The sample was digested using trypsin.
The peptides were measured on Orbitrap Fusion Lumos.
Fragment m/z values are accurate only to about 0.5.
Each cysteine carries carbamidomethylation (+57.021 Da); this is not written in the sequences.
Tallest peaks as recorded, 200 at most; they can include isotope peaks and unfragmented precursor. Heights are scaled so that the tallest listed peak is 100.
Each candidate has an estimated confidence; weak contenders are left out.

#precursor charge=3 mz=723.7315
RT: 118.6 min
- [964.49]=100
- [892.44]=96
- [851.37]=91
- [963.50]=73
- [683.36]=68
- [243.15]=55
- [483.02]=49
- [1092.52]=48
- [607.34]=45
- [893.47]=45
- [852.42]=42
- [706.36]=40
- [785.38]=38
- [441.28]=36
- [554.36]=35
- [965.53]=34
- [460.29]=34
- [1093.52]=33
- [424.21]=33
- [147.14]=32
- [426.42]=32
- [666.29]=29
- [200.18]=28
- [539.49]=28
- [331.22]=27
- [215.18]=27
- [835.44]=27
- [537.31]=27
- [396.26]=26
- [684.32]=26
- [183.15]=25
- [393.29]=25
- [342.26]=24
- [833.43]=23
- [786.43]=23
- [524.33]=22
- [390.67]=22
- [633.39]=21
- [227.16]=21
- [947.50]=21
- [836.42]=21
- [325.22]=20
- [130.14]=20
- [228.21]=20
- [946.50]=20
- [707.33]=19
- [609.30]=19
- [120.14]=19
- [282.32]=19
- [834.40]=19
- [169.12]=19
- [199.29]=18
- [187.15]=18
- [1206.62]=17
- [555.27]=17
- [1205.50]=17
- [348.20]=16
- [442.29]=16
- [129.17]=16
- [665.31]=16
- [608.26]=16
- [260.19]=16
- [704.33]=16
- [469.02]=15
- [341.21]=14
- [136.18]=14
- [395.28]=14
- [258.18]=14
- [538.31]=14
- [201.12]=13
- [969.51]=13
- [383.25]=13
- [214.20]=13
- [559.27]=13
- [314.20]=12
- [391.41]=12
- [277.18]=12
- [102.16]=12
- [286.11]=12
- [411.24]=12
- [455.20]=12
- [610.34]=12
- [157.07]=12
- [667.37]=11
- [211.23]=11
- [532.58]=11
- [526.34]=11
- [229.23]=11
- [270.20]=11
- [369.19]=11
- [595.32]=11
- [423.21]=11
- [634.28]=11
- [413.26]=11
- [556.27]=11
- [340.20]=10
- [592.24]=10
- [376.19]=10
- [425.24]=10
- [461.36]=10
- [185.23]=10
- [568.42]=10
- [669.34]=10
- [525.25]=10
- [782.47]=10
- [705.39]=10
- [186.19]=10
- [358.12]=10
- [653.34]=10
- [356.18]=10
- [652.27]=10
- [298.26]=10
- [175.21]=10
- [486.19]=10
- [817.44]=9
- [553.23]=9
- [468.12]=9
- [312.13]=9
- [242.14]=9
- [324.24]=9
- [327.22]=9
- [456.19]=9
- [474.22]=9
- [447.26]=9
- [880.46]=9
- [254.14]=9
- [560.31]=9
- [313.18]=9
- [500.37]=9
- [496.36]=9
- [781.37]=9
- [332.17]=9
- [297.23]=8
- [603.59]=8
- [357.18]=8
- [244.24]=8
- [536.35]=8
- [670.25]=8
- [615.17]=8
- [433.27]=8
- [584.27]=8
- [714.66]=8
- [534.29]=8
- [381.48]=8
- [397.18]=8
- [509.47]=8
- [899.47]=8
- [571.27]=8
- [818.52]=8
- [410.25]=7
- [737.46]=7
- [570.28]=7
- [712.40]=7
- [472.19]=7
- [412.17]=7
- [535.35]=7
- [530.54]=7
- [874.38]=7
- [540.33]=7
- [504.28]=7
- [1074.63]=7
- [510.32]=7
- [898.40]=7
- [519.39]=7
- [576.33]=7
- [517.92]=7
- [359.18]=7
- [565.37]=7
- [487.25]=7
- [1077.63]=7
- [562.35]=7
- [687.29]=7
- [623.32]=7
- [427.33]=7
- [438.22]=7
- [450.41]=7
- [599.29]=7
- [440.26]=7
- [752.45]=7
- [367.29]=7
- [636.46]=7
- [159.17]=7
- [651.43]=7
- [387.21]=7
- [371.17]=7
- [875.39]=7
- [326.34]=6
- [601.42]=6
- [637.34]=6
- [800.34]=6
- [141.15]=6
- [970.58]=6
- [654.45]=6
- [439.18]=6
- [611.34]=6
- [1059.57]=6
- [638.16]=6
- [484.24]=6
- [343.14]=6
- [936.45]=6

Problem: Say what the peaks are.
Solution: 147.14 y1; 260.19 y2; 331.22 y3; 460.29 y4; 607.34 y5; 706.36 y6; 835.44 y7; 892.44 y8; 963.50 y9; 1092.52 y10; 441.28 b4; 554.36 b5; 683.36 b6; 851.37 b8; 426.42 b8²⁺; 964.49 b9; 1077.63 b10; 539.49 b10²⁺; 1206.62 b11; 242.14 y2-H2O; 243.15 y2-NH3; 817.44 y7-H2O; 423.21 b4-H2O; 424.21 b4-NH3; 536.35 b5-H2O; 537.31 b5-NH3; 665.31 b6-H2O; 666.29 b6-NH3; 833.43 b8-H2O; 947.50 b9-NH3; 1059.57 b10-H2O; 752.45 a7; 314.20 a3 or y3-NH3; 120.14 Imm-F; 425.24 b4-NH3+i; 461.36 y4+i; 608.26 y5+i; 667.37 b6-NH3+i; 684.32 b6+i; 707.33 y6+i; 852.42 b8+i; 893.47 y8+i; 965.53 b9+i; 1093.52 y10+i

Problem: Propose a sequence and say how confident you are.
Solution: QVNVIEPAILEAGEVFEAIK - 99%